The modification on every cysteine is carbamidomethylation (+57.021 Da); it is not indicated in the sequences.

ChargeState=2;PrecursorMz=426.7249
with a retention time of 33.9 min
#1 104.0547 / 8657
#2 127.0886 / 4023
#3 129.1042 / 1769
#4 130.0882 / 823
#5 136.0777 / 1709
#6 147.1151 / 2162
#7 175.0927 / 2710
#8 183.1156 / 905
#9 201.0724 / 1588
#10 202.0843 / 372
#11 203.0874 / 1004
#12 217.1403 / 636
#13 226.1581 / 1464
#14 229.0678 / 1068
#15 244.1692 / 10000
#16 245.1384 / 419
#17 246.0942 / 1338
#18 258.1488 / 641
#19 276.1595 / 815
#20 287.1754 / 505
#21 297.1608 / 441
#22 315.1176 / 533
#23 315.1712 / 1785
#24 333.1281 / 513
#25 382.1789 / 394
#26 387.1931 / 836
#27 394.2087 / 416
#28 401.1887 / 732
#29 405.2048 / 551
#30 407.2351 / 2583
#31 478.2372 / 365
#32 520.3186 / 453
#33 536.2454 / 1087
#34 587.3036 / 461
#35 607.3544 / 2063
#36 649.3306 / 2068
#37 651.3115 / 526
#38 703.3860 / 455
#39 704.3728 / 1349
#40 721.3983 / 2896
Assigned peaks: [(147.12, "y1 +K"), (244.17, "y2 +P"), (407.24, "y3 +Y"), (520.32, "y4 +L"), (607.35, "y5 +S"), (721.40, "y6 +N"), (246.09, "b2 +MN"), (333.13, "b3 +S"), (129.10, "y1-H2O"), (130.09, "y1-NH3"), (226.16, "y2-H2O"), (703.39, "y6-H2O"), (704.37, "y6-NH3"), (229.07, "b2-NH3"), (315.12, "b3-H2O"), (202.08, "internal-NS"), (297.16, "internal-NSL-H2O"), (315.17, "internal-NSL"), (478.24, "internal-NSLY"), (104.05, "M immonium"), (136.08, "Y immonium")]
Matches:
1) MNSLYPK: 99%
Molecular formula: C38H61N9O11S | Calculated monoisotopic mass: 851.4211 Da | Intensity explained: 68% | Cleavages seen: 6 of 6 | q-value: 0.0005 | Measured neutral mass: 851.435 Da

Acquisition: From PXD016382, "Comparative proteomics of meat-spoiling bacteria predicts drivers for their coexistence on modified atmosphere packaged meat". Recorded for this sample: material: bacterial cells; medium: meat simulation medium; time: exponential growth phase. Cleaved with trypsin. Instrument: Q Exactive HF-X, HCD.